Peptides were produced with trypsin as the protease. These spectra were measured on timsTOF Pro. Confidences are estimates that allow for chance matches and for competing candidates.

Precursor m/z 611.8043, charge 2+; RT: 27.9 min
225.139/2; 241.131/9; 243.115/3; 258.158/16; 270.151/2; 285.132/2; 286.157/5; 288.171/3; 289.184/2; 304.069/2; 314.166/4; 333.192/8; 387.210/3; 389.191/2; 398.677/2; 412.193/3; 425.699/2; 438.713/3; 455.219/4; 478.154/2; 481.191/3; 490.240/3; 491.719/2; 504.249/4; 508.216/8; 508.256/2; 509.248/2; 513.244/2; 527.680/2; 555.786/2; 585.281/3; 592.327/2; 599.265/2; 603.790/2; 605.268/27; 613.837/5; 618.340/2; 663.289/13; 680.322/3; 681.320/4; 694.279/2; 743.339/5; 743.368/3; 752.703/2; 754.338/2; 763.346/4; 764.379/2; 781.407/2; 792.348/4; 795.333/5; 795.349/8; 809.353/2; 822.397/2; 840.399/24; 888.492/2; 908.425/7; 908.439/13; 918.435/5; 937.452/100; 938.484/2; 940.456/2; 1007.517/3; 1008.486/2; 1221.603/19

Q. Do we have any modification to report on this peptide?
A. The answer is no.

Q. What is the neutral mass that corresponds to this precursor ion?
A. 1221.594 Da, which is the difference m/z − 1.00728 multiplied by 2.

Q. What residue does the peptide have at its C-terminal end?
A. The residue is lysine (K).

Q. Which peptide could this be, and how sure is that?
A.
1) WVPPGTHDWK: very high

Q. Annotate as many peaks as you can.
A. y2 (333.192); y4 (585.281); y6 (743.339); y7 (840.399); y8 (937.452); b2 (286.157); y7-18 (822.397); y7-17^2+ (412.193); a2 (258.158); internal PPGTH (490.240); internal PGTHD (508.216); internal PPGTHD (605.268)

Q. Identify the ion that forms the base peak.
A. The ion y8 accounts for m/z 937.452: the last 8 residues (PPGTHDWK), charge 1+.